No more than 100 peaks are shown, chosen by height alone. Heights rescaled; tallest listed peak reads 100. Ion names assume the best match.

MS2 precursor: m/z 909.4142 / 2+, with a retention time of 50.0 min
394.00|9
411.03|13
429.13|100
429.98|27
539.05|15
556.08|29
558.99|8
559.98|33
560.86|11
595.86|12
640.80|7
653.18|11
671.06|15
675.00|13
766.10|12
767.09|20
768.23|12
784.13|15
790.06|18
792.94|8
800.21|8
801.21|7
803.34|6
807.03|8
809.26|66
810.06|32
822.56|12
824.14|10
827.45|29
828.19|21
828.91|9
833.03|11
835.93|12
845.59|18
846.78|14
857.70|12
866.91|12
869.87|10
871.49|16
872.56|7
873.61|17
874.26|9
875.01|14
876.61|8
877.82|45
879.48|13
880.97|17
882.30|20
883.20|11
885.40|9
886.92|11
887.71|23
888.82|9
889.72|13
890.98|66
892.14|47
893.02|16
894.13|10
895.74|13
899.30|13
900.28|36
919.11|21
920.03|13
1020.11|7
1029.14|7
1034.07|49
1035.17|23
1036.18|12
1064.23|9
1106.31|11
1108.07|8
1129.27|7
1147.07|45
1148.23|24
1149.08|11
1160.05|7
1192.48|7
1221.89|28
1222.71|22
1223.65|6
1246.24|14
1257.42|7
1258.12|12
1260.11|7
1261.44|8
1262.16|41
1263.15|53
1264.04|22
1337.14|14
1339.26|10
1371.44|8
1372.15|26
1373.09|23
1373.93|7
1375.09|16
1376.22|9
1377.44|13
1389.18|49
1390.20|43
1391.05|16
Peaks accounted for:
* 411.03 = y4-H2O
* 429.13 = y4
* 429.98 = y4 isotope
* 539.05 = b5-NH3
* 556.08 = b5
* 559.98 = y5
* 560.86 = y5 isotope
* 671.06 = b6
* 675.00 = y6
* 766.10 = b7-H2O
* 767.09 = b7-NH3
* 768.23 = b7-NH3 isotope
* 784.13 = b7
* 790.06 = y7
* 800.21 = y14-H2O^2
* 809.26 = y14^2
* 899.30 = b8
* 900.28 = precursor-H2O^2
* 919.11 = y8
* 920.03 = y8 isotope
* 1034.07 = y9
* 1035.17 = y9 isotope
* 1129.27 = y10-H2O
* 1147.07 = y10
* 1148.23 = y10 isotope
* 1258.12 = b11
* 1262.16 = y11
* 1389.18 = b12
* 1390.20 = b12 isotope
Sequence: SLNQLDLDEDDMPQGK
Chance of being right: 0.99
Chemical formula: C74H120N20O31S
Bonds covered: 9 of 15
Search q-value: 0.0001
Order taken from the database: S1-L2, N3-L5, P13-K16

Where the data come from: The proteins had been digested by trypsin. The spectra were recorded with CID fragmentation. The fragment scans are low resolution (about ±0.5 m/z).